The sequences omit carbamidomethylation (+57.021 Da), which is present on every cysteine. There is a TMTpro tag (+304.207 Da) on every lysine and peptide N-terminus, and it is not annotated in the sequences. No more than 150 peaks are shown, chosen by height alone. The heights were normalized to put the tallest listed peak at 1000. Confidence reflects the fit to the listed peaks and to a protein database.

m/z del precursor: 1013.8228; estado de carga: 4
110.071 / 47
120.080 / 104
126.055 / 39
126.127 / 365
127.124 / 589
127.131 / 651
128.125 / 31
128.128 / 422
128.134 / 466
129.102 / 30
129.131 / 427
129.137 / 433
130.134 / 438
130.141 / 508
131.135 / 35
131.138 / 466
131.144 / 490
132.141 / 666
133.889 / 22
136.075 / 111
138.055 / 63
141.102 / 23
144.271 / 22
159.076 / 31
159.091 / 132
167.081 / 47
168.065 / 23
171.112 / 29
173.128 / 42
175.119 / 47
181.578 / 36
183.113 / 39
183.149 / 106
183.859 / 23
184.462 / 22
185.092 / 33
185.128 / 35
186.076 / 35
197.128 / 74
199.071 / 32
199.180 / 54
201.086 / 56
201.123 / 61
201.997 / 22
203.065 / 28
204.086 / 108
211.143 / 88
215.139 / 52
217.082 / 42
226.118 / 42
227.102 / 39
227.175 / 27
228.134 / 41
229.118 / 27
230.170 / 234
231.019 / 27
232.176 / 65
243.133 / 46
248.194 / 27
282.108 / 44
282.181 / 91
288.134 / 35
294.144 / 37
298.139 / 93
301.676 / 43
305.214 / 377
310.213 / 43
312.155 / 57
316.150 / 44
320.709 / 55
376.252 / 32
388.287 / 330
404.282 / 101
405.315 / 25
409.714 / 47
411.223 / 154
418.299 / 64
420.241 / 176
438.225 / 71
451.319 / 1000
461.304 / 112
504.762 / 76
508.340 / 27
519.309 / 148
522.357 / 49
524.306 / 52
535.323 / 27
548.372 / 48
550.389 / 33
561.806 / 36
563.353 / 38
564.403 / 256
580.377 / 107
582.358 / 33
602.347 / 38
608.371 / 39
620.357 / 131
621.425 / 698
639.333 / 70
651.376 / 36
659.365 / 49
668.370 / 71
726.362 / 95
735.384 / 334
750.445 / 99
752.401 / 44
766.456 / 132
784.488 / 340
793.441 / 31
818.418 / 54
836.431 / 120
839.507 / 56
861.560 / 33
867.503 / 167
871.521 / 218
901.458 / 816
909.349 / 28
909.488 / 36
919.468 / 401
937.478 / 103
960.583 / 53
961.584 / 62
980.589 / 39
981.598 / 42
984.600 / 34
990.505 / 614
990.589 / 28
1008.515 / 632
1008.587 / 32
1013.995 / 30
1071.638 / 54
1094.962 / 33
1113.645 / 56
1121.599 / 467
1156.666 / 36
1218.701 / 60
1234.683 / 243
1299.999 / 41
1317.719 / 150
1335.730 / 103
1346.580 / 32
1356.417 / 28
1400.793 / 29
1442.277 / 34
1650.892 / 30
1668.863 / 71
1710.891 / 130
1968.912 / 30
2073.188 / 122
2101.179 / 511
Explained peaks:
120.080  F immonium
126.127  reporter
127.124  reporter
127.131  reporter
128.125  reporter
128.128  reporter
128.134  reporter
129.131  reporter
129.137  reporter
130.134  reporter
130.141  reporter
131.135  reporter
131.138  reporter
131.144  reporter
132.141  reporter
136.075  Y immonium
159.091  W immonium
171.112  internal GI
173.128  internal VT-CO
183.113  internal VT-H2O
183.149  internal PL-CO
185.128  internal AL
197.128  internal IT-H2O
199.071  internal TD-H2O
199.180  internal LI-CO
201.086  internal AE
201.123  internal VT
203.065  internal DS
211.143  internal PL
215.139  internal IT
217.082  internal TD
227.175  internal LI
229.118  internal ID
243.133  internal EI
282.181  internal PLA
288.134  internal TW
298.139  internal VTD-H2O
305.214  whole tag
316.150  internal VTD
411.223  internal PLAE
420.241  b1
451.319  y1
519.309  b2
524.306  internal PLAEI
564.403  y2
580.377  internal FK
602.347  b3-H2O
620.357  b3
621.425  y3
639.333  internal PLAEID
735.384  b4
766.456  internal WFK
784.488  y4
818.418  b5-H2O
836.431  b5
867.503  internal TWFK
871.521  y5
909.488  a6
919.468  b6-H2O
937.478  b6
984.600  y6
990.505  b7-H2O
1008.515  b7
1113.645  y7
1121.599  b8
1234.683  b9
1317.719  b10-H2O
1335.730  b10
1400.793  y19-H2O++
1668.863  b12
2073.188  a13
2101.179  b13
Matches: {"DVTDTTALITWFKPLAEIDSIELSYGIK": 0.99}
PTMs: only the fixed ones | Molecular formula: C169[13C]21H302N34[15N]6O55 | Calculated mass: 4051.2591 Da | Share of listed intensity explained: 77% | Bonds covered: 19 of 27 | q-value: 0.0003 | Source protein: Tenascin (Tnc, Q80YX1) | Species: Mus musculus | Observed mass: 4051.262 Da | Order not fixed by the main ion series: W11-F12, P14-I21

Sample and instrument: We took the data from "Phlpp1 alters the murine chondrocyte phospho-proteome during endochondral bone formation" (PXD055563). Taxon: Mus musculus. Experimental condition: material: chondrocytes; extract: total protein (unenriched); fraction: 03. Enzyme used for proteolysis: trypsin. MS/MS acquired on Orbitrap Fusion Lumos.